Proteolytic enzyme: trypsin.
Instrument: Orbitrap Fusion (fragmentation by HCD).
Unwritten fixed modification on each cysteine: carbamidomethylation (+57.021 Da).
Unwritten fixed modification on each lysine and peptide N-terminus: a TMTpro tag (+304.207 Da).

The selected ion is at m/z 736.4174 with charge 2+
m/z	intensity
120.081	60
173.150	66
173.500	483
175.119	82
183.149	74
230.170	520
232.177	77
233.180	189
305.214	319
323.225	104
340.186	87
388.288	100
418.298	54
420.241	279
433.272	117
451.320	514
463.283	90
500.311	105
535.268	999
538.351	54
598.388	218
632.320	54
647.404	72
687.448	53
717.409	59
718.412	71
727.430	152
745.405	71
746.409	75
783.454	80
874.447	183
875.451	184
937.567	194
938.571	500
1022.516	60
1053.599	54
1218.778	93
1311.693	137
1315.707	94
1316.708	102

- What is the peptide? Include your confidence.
  DDPLEFK (prob. 99%)

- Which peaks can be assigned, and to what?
  451.320,y1
598.388,y2
727.430,y3
937.567,y5
420.241,b1
535.268,b2
632.320,b3
745.405,b4
874.447,b5
717.409,a4
340.186,internal PLE
120.081,immonium F
305.214,whole tag
875.451,b5 isotope